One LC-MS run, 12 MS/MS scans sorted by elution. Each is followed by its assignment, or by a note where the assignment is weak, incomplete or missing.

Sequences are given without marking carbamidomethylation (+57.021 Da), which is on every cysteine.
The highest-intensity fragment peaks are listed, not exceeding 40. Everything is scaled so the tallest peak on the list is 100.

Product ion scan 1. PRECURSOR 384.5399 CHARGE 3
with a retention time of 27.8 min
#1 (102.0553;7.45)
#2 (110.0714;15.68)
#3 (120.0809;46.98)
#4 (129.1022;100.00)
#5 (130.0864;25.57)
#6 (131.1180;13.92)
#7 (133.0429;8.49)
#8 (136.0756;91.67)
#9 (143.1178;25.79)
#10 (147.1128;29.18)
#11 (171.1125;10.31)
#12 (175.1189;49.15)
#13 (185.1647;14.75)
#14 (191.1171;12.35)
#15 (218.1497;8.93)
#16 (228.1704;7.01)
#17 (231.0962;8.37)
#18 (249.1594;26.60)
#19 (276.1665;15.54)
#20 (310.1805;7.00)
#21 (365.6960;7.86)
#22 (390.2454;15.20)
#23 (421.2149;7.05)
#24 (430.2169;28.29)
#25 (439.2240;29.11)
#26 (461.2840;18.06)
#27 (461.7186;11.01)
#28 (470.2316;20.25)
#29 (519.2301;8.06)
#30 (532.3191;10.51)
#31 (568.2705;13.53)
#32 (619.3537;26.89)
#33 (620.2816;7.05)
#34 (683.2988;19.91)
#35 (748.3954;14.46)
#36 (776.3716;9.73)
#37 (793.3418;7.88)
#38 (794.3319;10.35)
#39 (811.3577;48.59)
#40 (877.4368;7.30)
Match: IVKQDEYTR 90%
Modified residues: none | Backbone bonds with an ion: 6 of 8
Fragment annotation:
  102.06 imm(E)
  136.08 imm(Y)
  175.12 y1
  185.16 a2
  228.17 VK internal
  276.17 y2
  421.21 y3-18
  430.22 b7-17^2+
  461.72 y7-17^2+
  470.23 y7^2+
  568.27 y4
  683.30 y5
  793.34 y6-18
  794.33 y6-17
  811.36 y6
Likely interfering peptide: YIEESAASKR/3 at m/z 385.20, with y3 390.25, y4 461.28, y5 532.32, y6 619.35, y7 748.40, y8 877.44

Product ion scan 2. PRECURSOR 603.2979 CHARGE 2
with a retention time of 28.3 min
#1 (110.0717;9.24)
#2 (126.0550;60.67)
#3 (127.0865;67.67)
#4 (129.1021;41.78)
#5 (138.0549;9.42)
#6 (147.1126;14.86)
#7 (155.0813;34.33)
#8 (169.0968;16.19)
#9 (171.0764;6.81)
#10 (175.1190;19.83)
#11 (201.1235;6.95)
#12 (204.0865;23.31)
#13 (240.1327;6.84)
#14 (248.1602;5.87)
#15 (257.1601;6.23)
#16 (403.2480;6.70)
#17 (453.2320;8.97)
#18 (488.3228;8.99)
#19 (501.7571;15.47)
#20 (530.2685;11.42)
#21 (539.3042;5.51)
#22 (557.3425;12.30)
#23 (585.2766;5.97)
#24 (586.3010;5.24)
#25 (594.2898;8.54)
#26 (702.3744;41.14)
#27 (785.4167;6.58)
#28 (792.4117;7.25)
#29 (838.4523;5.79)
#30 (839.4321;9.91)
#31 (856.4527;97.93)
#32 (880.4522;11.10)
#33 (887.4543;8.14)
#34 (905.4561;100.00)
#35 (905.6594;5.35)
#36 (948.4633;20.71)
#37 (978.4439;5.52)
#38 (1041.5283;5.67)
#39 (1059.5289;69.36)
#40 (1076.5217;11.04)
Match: unknown

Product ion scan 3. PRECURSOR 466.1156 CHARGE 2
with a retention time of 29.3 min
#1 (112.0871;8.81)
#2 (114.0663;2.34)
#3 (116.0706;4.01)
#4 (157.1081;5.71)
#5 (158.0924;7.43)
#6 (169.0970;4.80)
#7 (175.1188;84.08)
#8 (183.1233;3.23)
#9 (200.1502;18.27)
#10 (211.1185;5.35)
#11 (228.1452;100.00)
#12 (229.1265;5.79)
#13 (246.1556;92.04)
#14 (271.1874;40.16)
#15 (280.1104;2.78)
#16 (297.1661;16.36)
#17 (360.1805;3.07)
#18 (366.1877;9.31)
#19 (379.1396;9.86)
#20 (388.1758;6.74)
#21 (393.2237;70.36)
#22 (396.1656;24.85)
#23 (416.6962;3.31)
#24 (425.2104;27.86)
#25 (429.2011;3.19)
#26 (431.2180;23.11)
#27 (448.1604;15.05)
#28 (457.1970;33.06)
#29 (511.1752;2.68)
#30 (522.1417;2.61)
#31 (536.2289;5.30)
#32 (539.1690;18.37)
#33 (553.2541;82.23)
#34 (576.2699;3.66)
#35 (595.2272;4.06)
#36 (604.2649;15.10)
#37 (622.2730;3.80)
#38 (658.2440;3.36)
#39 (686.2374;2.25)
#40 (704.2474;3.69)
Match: no confident match

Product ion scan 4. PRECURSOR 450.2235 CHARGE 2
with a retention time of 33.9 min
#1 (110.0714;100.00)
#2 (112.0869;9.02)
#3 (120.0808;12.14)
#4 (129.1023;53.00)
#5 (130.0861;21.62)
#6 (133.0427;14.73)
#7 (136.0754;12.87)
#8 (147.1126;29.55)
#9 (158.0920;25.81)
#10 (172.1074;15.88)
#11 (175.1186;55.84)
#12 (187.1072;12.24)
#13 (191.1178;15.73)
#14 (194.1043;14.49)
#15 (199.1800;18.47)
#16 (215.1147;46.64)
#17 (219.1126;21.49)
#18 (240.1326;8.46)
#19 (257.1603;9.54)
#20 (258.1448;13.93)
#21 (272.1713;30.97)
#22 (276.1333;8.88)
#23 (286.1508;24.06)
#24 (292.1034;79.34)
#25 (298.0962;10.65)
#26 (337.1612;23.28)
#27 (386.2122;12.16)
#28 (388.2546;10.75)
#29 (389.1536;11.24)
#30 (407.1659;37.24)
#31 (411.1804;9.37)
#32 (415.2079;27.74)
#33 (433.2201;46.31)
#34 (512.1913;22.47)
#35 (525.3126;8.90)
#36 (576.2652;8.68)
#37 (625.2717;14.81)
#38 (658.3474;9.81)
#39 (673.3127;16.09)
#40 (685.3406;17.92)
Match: MQDHLQK 70%
Fragment annotation:
  110.07 imm(H)
  129.10 y1-18
  130.09 y1-17
  147.11 y1
  257.16 y2-18
  258.14 y2-17
  388.25 y3
  512.19 b4
  525.31 y4
  625.27 b5

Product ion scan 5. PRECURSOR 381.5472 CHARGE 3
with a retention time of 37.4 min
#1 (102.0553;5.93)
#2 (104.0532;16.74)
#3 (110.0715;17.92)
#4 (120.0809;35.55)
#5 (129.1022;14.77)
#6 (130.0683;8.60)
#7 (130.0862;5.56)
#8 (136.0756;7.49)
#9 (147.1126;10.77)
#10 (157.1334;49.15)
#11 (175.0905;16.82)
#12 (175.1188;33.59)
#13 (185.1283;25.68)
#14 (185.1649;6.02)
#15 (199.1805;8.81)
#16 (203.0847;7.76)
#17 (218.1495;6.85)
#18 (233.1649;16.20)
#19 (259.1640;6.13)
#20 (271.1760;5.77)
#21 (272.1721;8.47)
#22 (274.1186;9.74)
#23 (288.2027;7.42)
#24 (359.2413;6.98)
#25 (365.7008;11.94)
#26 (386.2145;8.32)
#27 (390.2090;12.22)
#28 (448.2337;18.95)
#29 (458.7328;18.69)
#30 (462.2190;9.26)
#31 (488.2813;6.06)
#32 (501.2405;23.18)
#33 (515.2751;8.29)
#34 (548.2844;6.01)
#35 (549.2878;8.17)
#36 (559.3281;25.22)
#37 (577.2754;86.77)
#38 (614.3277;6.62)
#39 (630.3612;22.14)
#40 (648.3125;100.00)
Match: not identified

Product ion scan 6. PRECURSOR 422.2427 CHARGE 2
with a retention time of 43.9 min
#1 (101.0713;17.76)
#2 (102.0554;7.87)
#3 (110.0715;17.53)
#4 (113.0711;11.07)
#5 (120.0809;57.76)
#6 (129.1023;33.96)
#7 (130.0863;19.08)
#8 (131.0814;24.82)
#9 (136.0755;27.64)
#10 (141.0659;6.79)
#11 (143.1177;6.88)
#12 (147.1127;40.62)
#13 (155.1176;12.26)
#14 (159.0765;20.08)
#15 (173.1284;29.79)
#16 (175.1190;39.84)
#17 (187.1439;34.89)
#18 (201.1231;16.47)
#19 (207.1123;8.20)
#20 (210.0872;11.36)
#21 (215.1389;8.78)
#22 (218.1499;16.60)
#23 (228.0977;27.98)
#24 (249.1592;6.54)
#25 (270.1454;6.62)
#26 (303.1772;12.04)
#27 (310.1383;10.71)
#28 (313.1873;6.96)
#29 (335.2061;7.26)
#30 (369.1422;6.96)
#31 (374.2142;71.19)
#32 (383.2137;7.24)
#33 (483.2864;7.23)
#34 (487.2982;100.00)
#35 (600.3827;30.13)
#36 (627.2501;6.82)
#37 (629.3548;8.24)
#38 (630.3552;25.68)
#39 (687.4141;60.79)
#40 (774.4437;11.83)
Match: GVKGQAQR 50%
Fragment annotation:
  101.07 imm(Q)
  129.10 a2
  175.12 y1
  303.18 y2
  374.21 y3

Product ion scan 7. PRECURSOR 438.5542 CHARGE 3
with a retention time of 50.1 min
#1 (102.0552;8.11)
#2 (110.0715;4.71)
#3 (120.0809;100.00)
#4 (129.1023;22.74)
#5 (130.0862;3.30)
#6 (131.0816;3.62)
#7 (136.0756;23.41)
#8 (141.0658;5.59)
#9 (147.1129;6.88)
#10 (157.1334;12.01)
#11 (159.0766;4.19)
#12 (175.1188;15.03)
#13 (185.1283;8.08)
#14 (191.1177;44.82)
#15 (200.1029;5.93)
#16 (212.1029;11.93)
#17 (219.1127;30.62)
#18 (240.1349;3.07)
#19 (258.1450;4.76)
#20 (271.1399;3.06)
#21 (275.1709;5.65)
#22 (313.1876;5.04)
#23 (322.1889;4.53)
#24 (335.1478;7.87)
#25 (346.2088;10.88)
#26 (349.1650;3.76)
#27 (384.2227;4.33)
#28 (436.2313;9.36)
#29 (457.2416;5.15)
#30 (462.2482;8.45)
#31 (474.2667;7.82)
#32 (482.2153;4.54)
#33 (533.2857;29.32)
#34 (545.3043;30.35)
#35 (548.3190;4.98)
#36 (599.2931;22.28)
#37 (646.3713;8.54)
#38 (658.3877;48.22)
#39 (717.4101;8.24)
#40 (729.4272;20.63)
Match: LKENTEYNFR 75%
Fragment annotation:
  102.06 imm(E)
  120.08 imm(F)
  136.08 imm(Y)
  175.12 y1
  322.19 y2
  436.23 y3
  599.29 y4
Likely interfering peptide: FALAQAQK/2 at m/z 438.75, with y1 147.11, b2 219.11, y2 275.17, y3 346.21, y4 474.27, y5 545.30, y6 658.39, y7 729.43

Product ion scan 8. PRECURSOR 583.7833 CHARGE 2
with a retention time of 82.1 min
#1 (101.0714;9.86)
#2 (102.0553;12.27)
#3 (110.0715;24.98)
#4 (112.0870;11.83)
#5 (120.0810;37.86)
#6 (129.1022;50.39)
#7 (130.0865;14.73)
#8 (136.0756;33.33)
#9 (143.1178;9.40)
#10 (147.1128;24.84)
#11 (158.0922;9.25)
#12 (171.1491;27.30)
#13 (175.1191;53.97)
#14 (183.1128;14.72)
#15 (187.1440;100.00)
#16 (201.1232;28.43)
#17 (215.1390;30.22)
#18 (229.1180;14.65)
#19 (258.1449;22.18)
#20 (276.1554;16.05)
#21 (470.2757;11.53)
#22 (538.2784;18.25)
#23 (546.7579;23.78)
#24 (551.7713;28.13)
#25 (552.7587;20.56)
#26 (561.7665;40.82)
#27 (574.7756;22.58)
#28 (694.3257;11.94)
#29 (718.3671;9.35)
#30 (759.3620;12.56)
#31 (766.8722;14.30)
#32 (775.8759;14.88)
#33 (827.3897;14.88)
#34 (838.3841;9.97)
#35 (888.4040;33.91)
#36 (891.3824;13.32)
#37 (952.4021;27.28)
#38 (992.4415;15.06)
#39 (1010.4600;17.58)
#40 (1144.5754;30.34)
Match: no confident match

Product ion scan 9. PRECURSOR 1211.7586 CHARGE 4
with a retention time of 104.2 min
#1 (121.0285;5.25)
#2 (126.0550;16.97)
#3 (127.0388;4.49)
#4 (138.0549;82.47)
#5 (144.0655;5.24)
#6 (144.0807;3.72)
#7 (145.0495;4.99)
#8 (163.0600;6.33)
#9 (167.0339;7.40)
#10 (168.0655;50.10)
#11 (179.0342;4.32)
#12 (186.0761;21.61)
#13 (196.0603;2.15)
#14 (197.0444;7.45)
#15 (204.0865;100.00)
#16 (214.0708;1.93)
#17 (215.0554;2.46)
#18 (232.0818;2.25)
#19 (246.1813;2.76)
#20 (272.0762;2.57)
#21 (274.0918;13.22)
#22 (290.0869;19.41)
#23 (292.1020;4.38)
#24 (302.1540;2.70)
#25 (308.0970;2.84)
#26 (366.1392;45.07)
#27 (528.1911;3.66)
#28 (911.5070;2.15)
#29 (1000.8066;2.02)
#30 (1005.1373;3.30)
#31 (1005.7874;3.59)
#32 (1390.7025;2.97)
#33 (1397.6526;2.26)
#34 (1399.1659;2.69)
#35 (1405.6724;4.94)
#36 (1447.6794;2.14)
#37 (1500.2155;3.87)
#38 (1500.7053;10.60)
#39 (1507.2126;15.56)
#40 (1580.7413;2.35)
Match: none found

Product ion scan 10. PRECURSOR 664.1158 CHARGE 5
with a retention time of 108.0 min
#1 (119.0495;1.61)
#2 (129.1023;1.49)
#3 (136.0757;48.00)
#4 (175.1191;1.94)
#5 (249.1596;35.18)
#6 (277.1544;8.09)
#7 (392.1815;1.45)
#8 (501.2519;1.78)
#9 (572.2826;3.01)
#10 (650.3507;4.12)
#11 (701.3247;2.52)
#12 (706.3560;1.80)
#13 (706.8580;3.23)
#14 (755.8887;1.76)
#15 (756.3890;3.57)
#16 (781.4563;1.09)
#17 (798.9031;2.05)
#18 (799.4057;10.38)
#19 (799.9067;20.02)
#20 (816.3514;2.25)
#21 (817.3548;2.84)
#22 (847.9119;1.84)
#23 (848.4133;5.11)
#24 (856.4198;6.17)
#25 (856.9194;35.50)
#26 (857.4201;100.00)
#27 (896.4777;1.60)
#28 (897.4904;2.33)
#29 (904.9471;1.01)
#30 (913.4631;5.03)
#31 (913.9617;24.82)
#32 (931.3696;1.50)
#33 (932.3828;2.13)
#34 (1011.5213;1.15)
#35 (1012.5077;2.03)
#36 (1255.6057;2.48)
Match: not identified

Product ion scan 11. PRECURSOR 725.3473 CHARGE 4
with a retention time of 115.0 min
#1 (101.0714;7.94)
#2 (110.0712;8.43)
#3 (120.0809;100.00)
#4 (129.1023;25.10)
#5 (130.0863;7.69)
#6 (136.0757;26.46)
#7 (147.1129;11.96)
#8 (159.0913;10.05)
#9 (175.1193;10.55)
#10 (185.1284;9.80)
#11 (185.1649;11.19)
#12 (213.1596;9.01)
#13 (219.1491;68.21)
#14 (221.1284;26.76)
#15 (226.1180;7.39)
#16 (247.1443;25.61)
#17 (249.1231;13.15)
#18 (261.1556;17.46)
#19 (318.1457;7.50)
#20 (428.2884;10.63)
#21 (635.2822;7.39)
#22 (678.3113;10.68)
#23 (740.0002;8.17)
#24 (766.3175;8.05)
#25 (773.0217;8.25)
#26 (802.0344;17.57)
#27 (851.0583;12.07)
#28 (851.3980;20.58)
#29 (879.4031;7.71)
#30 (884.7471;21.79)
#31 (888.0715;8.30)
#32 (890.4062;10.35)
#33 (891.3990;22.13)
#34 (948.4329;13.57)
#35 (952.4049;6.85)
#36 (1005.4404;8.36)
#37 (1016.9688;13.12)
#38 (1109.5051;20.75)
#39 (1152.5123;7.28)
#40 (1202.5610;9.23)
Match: no confident match

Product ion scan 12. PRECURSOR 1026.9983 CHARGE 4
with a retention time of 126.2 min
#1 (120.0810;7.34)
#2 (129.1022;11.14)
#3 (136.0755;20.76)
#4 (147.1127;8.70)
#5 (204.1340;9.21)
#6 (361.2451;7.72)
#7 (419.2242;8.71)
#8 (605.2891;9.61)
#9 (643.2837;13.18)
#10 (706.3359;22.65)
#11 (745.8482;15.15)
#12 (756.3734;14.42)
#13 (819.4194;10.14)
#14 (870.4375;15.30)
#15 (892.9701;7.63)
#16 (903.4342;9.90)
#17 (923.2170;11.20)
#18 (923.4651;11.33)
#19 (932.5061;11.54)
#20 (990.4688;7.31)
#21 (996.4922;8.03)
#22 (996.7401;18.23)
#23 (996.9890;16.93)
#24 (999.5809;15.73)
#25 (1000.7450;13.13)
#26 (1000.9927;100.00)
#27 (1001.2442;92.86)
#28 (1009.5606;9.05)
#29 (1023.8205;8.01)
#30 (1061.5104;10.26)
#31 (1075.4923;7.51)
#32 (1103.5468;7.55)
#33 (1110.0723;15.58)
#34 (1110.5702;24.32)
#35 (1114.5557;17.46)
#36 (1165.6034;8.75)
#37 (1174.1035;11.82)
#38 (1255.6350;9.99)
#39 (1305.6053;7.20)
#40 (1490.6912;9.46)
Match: none found

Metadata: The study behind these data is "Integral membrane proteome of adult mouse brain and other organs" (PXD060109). The analysed material came from Mus musculus. Recorded for this sample: genotype: wild type; material: skeletal muscle; extract: integral membrane fraction (carbonate-extracted); time: adult. Digestion of the proteins employed trypsin.